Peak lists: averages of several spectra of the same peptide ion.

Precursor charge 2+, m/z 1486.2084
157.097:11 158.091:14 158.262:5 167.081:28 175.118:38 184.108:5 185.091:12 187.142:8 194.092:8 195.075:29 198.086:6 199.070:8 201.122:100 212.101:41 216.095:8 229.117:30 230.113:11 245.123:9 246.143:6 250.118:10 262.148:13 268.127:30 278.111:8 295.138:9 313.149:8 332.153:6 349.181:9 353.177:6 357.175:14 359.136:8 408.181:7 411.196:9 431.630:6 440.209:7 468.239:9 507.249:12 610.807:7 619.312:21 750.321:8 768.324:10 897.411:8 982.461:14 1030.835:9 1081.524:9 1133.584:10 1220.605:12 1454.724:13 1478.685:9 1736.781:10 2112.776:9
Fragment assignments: 157.10 is int(VG) | 158.09 is y1-NH3 | 167.08 is int(SP-H2O) | 175.12 is y1 | 185.09 is int(SP) | 198.09 is int(QS-H2O) | 201.12 is a2 | 212.10 is int(TQ-H2O) | 216.10 is int(QS) | 229.12 is b2 | 230.11 is int(TQ) | 245.12 is y2-NH3 | 262.15 is y2 | 295.14 is int(QSP-H2O) | 313.15 is int(QSP) | 332.15 is y3-NH3 | 349.18 is y3 | 357.18 is b3 | 440.21 is b4-CH4SO | 507.25 is y5 | 750.32 is y7-H2O | 768.32 is y7 | 982.46 is y9 | 1081.52 is y10 | 1220.61 is y11-NH3
Sequence: DIQM[Oxidation]TQSPSTLSASVGDRVTITC[Carbamidomethyl]SASSR
P(correct): 0.80
Other candidates: DIQMTQSP[Oxidation]STLSASVGDRVTITC[Carbamidomethyl]SASSR, 0.10
These differ only in where the modification sits.

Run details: The method of fragmentation was HCD.